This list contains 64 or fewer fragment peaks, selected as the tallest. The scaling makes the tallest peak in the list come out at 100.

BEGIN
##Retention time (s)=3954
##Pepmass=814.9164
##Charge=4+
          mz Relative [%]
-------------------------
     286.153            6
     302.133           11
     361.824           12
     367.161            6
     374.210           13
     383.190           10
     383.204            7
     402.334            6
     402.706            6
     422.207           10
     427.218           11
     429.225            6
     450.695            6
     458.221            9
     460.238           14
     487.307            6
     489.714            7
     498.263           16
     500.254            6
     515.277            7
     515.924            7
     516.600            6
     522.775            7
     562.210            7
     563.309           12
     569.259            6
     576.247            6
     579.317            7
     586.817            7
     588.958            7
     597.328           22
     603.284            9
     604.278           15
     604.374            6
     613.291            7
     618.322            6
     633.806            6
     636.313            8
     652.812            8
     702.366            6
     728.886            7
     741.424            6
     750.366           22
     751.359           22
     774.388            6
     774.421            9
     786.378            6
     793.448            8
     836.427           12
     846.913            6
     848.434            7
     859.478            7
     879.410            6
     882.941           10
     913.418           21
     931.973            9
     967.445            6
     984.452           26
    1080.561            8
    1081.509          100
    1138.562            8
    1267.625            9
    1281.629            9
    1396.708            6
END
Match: MKKTAEDYLGEPVTEAVITVPAYFNDAQR
ID confidence: good, 90%
Chemical formula: C145H226N36O47S; Calculated monoisotopic mass: 3255.6122 Da; Mass error: +7.5 ppm; Intensity explained: 46%; Bonds covered: 12 of 28; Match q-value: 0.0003
Ion assignments: {"286.153": "y2-17", "302.133": "internal-TAE", "367.161": "y6-17^2+", "374.210": "y3", "402.706": "b7^2+", "427.218": "internal-EPVT", "597.328": "internal-PVTEAV", "603.284": "y5", "633.806": "b11^2+", "750.366": "y6", "774.388": "y14-17^2+", "786.378": "b7-18", "836.427": "b23^3+", "846.913": "b15^2+", "913.418": "y7", "931.973": "b17^2+", "967.445": "b8", "984.452": "y8", "1081.509": "y9", "1281.629": "y11"}

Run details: Digestion protease: trypsin.